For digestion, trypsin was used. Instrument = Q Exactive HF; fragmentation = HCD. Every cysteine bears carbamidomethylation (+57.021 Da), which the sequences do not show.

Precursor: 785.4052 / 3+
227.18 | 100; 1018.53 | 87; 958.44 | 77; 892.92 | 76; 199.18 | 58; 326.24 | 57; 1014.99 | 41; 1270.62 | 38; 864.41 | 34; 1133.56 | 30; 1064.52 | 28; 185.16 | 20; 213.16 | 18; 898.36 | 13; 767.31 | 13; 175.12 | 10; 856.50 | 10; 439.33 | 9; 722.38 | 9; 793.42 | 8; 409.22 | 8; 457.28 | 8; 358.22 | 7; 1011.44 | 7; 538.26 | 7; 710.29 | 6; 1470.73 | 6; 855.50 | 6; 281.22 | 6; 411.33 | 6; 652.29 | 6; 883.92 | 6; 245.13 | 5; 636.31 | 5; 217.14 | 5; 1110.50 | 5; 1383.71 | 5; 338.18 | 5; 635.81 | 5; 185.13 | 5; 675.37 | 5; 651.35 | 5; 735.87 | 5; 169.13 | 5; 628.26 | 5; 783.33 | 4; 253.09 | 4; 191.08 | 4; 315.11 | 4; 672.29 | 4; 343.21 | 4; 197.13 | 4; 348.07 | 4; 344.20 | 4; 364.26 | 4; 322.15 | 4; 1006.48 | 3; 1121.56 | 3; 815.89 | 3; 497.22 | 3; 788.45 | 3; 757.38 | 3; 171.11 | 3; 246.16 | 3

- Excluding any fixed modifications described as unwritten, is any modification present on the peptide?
  Nope.

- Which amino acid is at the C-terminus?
  R = arginine.

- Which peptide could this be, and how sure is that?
  LLVIMGPCSIHDPQAALEYAR
P(correct): 0.99

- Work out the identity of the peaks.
  175.12 [y1]; 246.16 [y2]; 409.22 [y3]; 538.26 [y4]; 651.35 [y5]; 722.38 [y6]; 793.42 [y7]; 1018.53 [y9]; 1133.56 [y10]; 1270.62 [y11]; 635.81 [y11 2+]; 1383.71 [y12]; 1470.73 [y13]; 735.87 [y13 2+]; 815.89 [y14 2+]; 864.41 [y15 2+]; 892.92 [y16 2+]; 958.44 [y17 2+]; 1014.99 [y18 2+]; 1064.52 [y19 2+]; 227.18 [b2]; 326.24 [b3]; 439.33 [b4]; 883.92 [y16-H2O 2+]; 1006.48 [y18-NH3 2+]; 199.18 [a2]; 411.33 [a4]; 185.13 [internal AL]; 185.16 [internal LV-CO]; 213.16 [internal LV]; 217.14 [internal IM-CO]; 245.13 [internal IM]; 253.09 [internal HD]; 315.11 [internal GPC]; 338.18 [internal SIH]; 344.20 [internal VIM]; 457.28 [internal LVIM]; 710.29 [internal PCSIHD]; 636.31 [y11 2+ isotope]

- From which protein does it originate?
  Phospho-2-dehydro-3-deoxyheptonate aldolase (aroG2, Q0K2A7), residues 75 to 95.